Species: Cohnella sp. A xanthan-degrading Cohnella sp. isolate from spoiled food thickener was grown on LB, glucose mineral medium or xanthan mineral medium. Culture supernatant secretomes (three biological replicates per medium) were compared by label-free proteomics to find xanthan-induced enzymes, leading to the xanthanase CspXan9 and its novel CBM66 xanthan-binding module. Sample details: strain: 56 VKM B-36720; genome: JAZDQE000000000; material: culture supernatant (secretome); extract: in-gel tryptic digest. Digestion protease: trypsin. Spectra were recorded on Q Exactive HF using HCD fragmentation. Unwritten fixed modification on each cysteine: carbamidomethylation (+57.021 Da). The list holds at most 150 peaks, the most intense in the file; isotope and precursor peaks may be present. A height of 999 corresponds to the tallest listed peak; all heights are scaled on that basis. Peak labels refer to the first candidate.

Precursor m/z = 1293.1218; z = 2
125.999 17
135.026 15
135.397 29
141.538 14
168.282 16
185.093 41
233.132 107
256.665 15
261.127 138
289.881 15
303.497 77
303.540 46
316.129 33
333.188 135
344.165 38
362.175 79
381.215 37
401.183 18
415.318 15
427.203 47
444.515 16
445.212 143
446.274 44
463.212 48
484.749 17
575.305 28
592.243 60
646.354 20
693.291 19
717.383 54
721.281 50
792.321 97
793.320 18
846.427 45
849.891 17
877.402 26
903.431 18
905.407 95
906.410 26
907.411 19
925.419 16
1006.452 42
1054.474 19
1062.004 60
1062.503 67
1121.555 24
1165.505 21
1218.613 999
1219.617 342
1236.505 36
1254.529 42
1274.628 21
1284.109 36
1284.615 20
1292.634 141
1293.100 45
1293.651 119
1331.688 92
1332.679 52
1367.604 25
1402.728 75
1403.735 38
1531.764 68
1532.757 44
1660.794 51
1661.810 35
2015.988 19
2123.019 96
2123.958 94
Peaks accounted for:
333.188,y3
446.274,y4
575.305,y5
646.354,y6
717.383,y7
846.427,y8
1121.555,y10
1218.613,y11
1331.688,y12
1402.728,y13
1531.764,y14
1660.794,y15
2123.019,y18
1062.004,y18^2+
261.127,b2
362.175,b3
463.212,b4
925.419,b7
1054.474,b8
1254.529,b10
1367.604,b11
344.165,b3-H2O
445.212,b4-H2O
1165.505,b9-H2O
1236.505,b10-H2O
233.132,a2
1284.109,parent-H2O^2+
316.129,int(PW(diox))
592.243,int(PW(diox)FE)
721.281,int(PW(diox)FEE)
792.321,int(PW(diox)FEEA)
793.320,int(PW(diox)FEEA) iso1
1062.503,y18^2+ iso1
1219.617,y11 iso1
1284.615,parent-H2O^2+ iso1
1403.735,y13 iso1
1532.757,y14 iso1
1661.810,y15 iso1
Candidate: M(ox)ITTPW(diox)FEEAIPFQEAAEIGTR (prob. 85%); or something unlisted (prob. 15%)
Precursor error: +5.2 ppm | Backbone bonds with an ion: 15 of 21 | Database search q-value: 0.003 | From protein: Stage IV sporulation protein A (spoIVA, A0ABT6TF68) | Neutral mass: 2584.229 Da | Residues the ladder does not order: M1-I2, P5-F7, F13-Q14, G20-R22